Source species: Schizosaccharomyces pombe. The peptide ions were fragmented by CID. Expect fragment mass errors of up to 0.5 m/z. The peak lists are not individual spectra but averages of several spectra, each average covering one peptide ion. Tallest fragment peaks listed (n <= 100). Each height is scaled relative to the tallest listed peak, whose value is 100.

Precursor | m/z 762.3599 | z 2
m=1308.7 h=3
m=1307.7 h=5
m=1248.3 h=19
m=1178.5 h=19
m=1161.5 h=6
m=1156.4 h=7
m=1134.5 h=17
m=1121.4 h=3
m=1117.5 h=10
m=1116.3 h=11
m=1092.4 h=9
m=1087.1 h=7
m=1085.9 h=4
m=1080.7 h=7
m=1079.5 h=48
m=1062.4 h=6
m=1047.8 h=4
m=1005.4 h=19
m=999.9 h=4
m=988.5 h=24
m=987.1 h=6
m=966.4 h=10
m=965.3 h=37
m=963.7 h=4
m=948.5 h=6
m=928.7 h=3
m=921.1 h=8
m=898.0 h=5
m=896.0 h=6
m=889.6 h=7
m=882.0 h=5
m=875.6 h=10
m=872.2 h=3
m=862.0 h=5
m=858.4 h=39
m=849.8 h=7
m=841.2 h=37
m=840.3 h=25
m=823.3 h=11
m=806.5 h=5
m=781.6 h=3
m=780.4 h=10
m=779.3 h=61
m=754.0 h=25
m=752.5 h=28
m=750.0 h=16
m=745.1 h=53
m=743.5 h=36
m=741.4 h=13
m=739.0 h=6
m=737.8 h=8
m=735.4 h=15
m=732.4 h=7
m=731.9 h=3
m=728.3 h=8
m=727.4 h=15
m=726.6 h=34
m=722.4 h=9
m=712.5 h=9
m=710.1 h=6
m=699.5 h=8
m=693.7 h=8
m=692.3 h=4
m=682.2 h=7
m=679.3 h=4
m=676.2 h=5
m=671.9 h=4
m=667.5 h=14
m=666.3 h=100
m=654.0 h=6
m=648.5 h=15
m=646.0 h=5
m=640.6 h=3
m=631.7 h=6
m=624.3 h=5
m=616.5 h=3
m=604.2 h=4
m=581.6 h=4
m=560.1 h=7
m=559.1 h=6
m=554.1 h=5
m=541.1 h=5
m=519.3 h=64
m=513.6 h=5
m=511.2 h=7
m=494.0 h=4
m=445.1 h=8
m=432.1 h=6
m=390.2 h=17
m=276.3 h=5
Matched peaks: 390.2 [y3], 445.1 [b4], 519.3 [y4], 541.1 [b5-H2O], 559.1 [b5], 666.3 [y5], 779.3 [y6], 780.4 [y6+i], 840.3 [b7-H2O], 858.4 [b7], 948.5 [y7-NH3], 965.3 [y7], 966.4 [y7+i], 1005.4 [b8], 1062.4 [y8-NH3], 1079.5 [y8], 1080.7 [y8+i], 1134.5 [b9], 1161.5 [y9-NH3], 1178.5 [y9], 1307.7 [y10], 1308.7 [y10+i]
Putative peptide: SEEVNWLFENTR, probability 0.99
Modifications: none | Elemental formula: C67H98N18O23 | Bond coverage: 8 of 11 | Protein's organism: Schizosaccharomyces pombe | Residues the ladder does not order: S1-E2, N10-R12